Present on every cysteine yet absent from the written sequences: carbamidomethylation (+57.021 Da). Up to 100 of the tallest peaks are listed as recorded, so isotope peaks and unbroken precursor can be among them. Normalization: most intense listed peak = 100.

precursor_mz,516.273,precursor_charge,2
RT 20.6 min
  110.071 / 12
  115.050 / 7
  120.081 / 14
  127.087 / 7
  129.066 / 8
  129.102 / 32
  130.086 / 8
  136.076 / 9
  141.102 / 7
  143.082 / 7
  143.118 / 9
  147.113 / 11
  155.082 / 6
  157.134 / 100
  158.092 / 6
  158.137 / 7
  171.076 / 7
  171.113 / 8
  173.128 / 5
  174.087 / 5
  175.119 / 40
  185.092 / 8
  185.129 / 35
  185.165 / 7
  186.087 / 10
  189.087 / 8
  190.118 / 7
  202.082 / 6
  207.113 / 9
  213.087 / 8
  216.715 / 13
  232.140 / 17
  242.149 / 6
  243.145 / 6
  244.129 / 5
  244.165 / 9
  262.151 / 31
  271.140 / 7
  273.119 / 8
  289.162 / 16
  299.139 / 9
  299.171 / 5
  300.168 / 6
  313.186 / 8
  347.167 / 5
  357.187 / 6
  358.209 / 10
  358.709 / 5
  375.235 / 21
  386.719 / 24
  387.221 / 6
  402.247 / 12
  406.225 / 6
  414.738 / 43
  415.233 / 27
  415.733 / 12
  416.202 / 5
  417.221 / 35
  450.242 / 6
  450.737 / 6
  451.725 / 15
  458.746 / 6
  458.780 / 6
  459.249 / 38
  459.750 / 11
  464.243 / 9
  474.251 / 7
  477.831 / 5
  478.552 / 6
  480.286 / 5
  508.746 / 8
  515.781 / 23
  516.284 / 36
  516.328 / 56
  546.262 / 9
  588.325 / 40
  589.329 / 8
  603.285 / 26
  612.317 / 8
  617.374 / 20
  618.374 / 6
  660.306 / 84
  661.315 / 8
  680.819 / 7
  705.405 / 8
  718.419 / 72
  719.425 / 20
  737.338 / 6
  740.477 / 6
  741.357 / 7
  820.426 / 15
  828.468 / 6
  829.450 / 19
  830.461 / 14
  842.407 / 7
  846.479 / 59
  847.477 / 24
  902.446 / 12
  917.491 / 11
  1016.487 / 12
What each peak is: 175.119 y1; 289.162 y2; 402.247 y3; 588.325 y4; 917.491 y6; 459.249 y6++; 202.082 b2; 158.092 y1-NH3; 450.242 y6-H2O++; 450.737 y6-NH3++; 174.087 a2; 459.750 y6++ M+1; 589.329 y4 M+1
Call: NSK(+114.04)WINR, fairly confident, 90%
Formula: C44H70N16O13
Calculated monoisotopic mass: 1030.5308 Da
Cleavages seen: 6 of 6
Protein match: Transketolase (A0A0F7SRS6)
Residues whose order the peaks leave open: none

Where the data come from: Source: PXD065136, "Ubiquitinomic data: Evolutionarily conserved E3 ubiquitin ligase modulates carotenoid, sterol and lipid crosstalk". The analysed material came from Phaffia rhodozyma. The protein sample was treated with trypsin for digestion. Fragmentation was carried out by HCD, with Q Exactive HF-X as the instrument.